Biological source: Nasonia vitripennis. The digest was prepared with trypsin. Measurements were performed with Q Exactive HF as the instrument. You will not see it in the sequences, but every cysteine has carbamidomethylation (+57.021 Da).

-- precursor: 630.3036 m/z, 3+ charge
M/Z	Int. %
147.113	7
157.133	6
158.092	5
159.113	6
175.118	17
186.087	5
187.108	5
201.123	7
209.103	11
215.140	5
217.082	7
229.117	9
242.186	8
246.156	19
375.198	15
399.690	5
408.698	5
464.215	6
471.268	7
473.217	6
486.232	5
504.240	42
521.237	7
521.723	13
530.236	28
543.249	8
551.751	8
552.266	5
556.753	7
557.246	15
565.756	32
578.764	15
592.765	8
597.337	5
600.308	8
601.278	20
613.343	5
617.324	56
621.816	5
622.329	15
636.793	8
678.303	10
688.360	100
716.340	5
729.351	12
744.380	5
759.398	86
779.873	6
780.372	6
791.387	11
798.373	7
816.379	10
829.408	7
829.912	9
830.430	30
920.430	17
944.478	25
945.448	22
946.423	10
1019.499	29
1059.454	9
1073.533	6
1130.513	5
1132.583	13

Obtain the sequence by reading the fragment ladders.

A neutral mass of 1887.889 Da follows from the precursor at m/z 630.3036 with charge 3+.

Reading from the C-terminal end, the y series starts at water plus a proton (19.018):
y1 175.118: +156.100 = R
y2 246.156: +71.038 = A
y3 375.198: +129.042 = E
y4 504.240: +129.042 = E
y5 617.324: +113.084 = L/I
y6 688.360: +71.036 = A
y7 759.398: +71.038 = A
y8 830.430: +71.032 = A
y9 944.478: +114.048 = N
What remains between the final y ion and the whole peptide (MH+)? 944.42 = an unresolved gap

We read the b series from the N-terminus, starting from a proton (1.007):
b? 471.268: +470.261 = an unresolved gap
b? 600.308: +129.040 = E
b? 729.351: +129.043 = E
b? 816.379: +87.028 = S
b? 1130.513: +314.134 = possibly Q + W

The complement of y 944.478 lies 129.05 from b 816.379: E

Partial sequence: {470.261}EESENAAALEEAR. Any L could be I.

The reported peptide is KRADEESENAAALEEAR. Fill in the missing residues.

KRAD weighs 470.260, for the gap of 470.261.
Total: 1887.892 Da calculated, 1887.889 Da from the precursor.

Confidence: very strong, 99%
Annotated peaks: 158.092 (y1-NH3+), 175.118 (y1+), 186.087 (internal NA), 217.082 (internal ES), 246.156 (y2+), 375.198 (y3+), 399.690 (b7-H2O++), 408.698 (b7++), 464.215 (b8-H2O++), 471.268 (b4+), 473.217 (b8++), 486.232 (y4-H2O+), 504.240 (y4+), 521.237 (b9-H2O++), 521.723 (b9-NH3++), 530.236 (b9++), 556.753 (b10-H2O++), 557.246 (b10-NH3++), 565.756 (b10++), 592.765 (b11-NH3++), 600.308 (b5+), 601.278 (b11++), 617.324 (y5+), 636.793 (b12++), 688.360 (y6+), 729.351 (b6+), 759.398 (y7+), 798.373 (b7-H2O+), 816.379 (b7+), 830.430 (y8+), 944.478 (y9+), 1130.513 (b10+)
Apparently also in the isolation window: KLVELSENGSGK (2+, m/z 630.84): 147.113 (y1+), 242.186 (b2+), 678.303 (y7+), 791.387 (y8+), 920.430 (y9+), 1019.499 (y10+), 1132.583 (y11+)